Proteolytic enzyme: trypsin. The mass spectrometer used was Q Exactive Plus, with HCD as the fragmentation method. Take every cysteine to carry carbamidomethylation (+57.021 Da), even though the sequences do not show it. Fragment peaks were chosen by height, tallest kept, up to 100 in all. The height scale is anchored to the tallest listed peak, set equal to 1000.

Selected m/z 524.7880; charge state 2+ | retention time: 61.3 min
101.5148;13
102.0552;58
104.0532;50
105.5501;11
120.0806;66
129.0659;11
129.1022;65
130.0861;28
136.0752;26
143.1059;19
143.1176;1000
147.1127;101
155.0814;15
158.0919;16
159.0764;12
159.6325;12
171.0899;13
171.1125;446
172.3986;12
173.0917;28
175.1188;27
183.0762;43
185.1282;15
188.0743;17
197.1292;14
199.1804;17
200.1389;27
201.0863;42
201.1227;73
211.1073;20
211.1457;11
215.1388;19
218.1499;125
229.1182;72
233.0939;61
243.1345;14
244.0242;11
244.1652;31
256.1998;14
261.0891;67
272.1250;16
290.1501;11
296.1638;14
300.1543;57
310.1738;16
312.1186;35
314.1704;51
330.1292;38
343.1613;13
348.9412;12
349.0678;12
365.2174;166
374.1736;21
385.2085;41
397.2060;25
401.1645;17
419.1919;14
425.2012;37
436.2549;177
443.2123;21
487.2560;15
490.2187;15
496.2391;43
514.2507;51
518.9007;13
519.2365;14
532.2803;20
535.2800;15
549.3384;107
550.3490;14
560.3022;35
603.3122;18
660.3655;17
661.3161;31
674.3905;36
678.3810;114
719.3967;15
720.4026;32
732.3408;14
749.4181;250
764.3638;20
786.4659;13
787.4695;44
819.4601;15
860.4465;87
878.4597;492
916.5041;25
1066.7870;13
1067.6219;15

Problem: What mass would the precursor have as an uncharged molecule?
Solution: 1047.561 Da, calculated as (m/z − 1.00728) × 2.

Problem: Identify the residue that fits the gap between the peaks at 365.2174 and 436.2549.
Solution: The interval measures 71.0375 and matches alanine (A), residue mass 71.0371.

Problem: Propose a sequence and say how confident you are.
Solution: AVEAELAFAK
Conf.: very high, 99%

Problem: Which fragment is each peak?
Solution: [(102.0552, "immonium E"), (120.0806, "immonium F"), (129.1022, "y_1-H2O+"), (130.0861, "y_1-NH3+"), (143.1176, "a_2+"), (147.1127, "y_1+"), (171.1125, "b_2+"), (173.0917, "EA-CO internal"), (183.0762, "EA-H2O internal"), (185.1282, "LA internal"), (200.1389, "y_2-H2O+"), (201.0863, "EA internal"), (201.1227, "y_2-NH3+"), (211.1073, "VE-H2O internal"), (215.1388, "EL-CO internal"), (218.1499, "y_2+"), (229.1182, "VE internal"), (243.1345, "EL internal"), (290.1501, "AFA internal"), (300.1543, "b_3+"), (312.1186, "EAE-H2O internal"), (314.1704, "AEL internal"), (330.1292, "EAE internal"), (365.2174, "y_3+"), (385.2085, "AELA internal"), (436.2549, "y_4+"), (443.2123, "EAEL internal"), (549.3384, "y_5+"), (660.3655, "y_6-H2O+"), (678.3810, "y_6+"), (749.4181, "y_7+"), (860.4465, "y_8-H2O+"), (878.4597, "y_8+")]

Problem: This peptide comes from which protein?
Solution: CCHC-type domain-containing protein (Mp_1g02250, A0AAF6AKN3), residues 85 to 94; number of other genes with the same peptide: 1.

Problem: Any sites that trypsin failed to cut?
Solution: There are none.

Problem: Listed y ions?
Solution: y1, y2, y3, y4, y5, y6, y7 and y8.